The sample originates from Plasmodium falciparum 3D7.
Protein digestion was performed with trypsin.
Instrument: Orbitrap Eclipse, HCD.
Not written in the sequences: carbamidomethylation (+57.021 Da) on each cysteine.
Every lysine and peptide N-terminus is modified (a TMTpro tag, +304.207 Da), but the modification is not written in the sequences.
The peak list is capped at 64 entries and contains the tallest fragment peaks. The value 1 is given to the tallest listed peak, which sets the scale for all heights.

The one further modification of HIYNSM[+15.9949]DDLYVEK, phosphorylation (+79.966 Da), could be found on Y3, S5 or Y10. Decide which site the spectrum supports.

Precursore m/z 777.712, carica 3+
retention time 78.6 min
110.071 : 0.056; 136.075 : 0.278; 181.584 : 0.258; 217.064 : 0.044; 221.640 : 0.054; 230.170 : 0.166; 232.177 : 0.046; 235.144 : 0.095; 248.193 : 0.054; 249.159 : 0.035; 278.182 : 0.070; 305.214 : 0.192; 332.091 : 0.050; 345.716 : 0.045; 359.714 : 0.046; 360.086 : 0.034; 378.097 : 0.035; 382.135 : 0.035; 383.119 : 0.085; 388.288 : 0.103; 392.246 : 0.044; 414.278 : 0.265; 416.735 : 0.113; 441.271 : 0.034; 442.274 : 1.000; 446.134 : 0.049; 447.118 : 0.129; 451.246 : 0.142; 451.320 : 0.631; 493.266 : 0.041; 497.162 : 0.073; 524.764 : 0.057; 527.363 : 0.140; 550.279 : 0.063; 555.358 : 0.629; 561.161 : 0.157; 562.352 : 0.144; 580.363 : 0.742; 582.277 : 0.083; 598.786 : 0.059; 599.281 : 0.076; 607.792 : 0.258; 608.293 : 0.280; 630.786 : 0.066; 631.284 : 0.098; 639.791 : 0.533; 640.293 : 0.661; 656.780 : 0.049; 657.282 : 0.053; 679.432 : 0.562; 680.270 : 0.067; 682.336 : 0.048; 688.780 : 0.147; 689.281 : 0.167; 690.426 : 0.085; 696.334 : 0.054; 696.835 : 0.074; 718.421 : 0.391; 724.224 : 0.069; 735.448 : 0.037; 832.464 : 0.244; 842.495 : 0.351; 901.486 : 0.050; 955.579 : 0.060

Checked against b4++ at 416.735, b3 at 718.421 and b4 at 832.464: S5 fits, no fit for Y3. The signal assigned to b8++ at 688.780, y4 at 842.495 and y5 at 955.579 is compatible with S5 and not with Y10. The modification is on S5: HIYNS[+79.9663]M[+15.9949]DDLYVEK.

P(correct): 0.99
Labelled peaks: 110.071: imm H | 136.075: imm Y | 221.640: b1++ | 278.182: b2++ | 305.214: whole tag | 359.714: b3++ | 378.097: int. M[+15.9949]DD | 414.278: a1 | 416.735: b4++ | 442.274: b1 | 451.246: b5-H3PO4++ | 451.320: y1 | 524.764: b6-H3PO4++ | 527.363: a2 | 555.358: b2 | 562.352: y2-H2O | 580.363: y2 | 582.277: b7-H3PO4++ | 639.791: b8-H3PO4++ | 640.293: b8-H3PO4++ M+1 | 679.432: y3 | 680.270: b8-NH3++ | 688.780: b8++ | 689.281: b8++ M+1 | 690.426: a3 | 696.334: b9-H3PO4++ | 696.835: b9-H3PO4++ M+1 | 718.421: b3 | 832.464: b4 | 842.495: y4 | 901.486: b5-H3PO4 | 955.579: y5